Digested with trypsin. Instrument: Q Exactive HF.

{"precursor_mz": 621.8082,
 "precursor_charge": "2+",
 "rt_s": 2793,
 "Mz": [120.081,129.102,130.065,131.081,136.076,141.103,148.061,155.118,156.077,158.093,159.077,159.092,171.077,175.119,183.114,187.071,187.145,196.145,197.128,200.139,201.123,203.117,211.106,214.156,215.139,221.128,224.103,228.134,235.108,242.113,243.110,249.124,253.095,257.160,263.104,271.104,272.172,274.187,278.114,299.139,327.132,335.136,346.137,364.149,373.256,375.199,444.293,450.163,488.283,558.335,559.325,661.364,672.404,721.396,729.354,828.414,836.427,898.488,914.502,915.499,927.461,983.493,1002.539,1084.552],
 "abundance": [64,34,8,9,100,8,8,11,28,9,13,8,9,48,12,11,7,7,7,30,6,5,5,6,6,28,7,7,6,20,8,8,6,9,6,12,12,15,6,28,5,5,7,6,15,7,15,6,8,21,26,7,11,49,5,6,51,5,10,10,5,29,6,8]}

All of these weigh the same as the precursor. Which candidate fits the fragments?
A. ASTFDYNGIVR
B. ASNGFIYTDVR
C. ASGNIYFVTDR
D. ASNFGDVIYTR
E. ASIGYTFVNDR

A
b and y ions matched: 8 for A, 4 for B, 3 for C, 3 for D and 3 for E.

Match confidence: 99%
Explained peaks:
136.076 → imm(Y)
120.081 → imm(F)
836.427 → y7
721.396 → y6
175.119 → y1
983.493 → y8
221.128 → internal-TF-CO
558.335 → y5
242.113 → b3-H2O
444.293 → y4
274.187 → y2
159.077 → b2
158.093 → y1-NH3
257.160 → y2-NH3
131.081 → a2
249.124 → internal-TF
346.137 → internal-TFD-H2O
450.163 → internal-DYNG
235.108 → internal-FD-CO
278.114 → internal-YN
364.149 → internal-TFD
263.104 → internal-FD
335.136 → internal-YNG